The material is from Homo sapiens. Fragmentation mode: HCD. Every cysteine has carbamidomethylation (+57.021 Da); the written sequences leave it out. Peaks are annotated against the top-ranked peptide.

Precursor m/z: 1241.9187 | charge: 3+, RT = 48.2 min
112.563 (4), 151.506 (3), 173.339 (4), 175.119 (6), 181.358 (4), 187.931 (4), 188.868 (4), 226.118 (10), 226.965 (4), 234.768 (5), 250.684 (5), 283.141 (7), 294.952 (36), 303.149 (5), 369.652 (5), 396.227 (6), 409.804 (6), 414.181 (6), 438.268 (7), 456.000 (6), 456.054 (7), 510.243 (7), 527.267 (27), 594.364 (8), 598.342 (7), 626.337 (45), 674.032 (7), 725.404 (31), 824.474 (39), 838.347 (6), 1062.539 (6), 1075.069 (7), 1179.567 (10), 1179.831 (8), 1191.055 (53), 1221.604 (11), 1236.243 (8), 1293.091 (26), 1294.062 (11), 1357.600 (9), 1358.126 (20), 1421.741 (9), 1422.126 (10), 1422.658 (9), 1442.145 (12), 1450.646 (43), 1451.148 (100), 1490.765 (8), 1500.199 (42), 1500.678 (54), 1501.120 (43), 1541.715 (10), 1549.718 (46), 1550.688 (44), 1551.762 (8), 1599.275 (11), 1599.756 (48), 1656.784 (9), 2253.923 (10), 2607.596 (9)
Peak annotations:
175.119	y1 +R
1221.604	y11
1191.055	y22(2+)
1293.091	y24(2+) +GF
1357.600	y25(2+) +E
1422.126	y26(2+) +E
1450.646	y27(2+) +G
1549.718	y29(2+) +VV
414.181	b4
527.267	b5 +L
626.337	b6 +V
725.404	b7 +V
824.474	b8 +V
1656.784	b16
1442.145	y27-17(2+)
510.243	b5-17
1179.567	b12-17
598.342	a6
1236.243	parent-17(3+)
226.118	int. PQ
283.141	int. GPQ
396.227	int. GPQL
1451.148	y27(2+) 13C
First choice: MGPQLVVVGEEGFPDTGSDHSYSLSSGTTEEELLR
Estimated confidence: good
PTMs: none
Chemical formula: C159H247N41O60S
Precursor error: +2.3 ppm
Backbone bonds with an ion: 12 of 34
Observed mass: 3722.734 Da